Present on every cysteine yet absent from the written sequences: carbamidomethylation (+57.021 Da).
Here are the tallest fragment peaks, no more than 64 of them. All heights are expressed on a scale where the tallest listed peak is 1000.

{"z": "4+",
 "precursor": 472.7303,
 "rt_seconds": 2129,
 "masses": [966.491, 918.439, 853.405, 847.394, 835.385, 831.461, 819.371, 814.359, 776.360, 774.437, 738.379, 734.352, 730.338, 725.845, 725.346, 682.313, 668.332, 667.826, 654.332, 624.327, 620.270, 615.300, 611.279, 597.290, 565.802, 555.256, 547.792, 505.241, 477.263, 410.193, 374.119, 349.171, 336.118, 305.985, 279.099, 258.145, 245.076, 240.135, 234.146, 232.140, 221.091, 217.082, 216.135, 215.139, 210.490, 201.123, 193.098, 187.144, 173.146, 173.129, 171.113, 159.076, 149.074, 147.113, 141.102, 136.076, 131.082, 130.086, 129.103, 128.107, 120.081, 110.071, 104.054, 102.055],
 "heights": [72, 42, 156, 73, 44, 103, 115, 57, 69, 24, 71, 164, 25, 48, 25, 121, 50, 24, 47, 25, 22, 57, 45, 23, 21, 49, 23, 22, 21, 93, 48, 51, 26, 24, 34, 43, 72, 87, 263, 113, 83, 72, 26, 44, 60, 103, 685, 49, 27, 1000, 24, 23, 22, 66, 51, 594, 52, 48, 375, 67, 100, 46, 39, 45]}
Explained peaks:
ion	m/z
a2	173.13
int(GY-CO)	193.10
imm. Y	136.08
y1-H2O	129.10
y2	234.15
y12^2+	734.35
y7	853.41
b14-NH3^2+	819.37
b2	201.12
imm. F	120.08
b3-H2O	240.14
int(GY)	221.09
int(DE)	245.08
int(DE-CO)	217.08
y8	966.49
y6	738.38
y1	147.11
y3	349.17
y11-NH3^2+	668.33
y12-NH3^2+	725.85
y1-NH3	130.09
int(DEE)	374.12
imm. E	102.06
b3	258.15
int(YD)	279.10
y2-H2O	216.14
int(GYD)	336.12
y12-H2O^2+	725.35
y11-H2O^2+	667.83
int(LG)	171.11
y9^2+	547.79
int(N[+0.9840]NFK)	505.24
y4	477.26
Top candidate: SLGYDEEKIN[+0.9840]NFKDSK
Certainty: probable, 95%
Formula: C82H126N20O31 | Theoretical neutral mass: 1886.8898 Da | Error: +1.2 ppm | Share of listed intensity explained: 75% | Bond coverage: 11 of 15 | Observed mass: 1886.892 Da

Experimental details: This one is from Clostridioides difficile 630. The sample: strain: 630; material: spores; extract: total spore proteins, urea 8 M. Peptides were produced with trypsin as the protease. These are HCD spectra acquired on Q Exactive HF.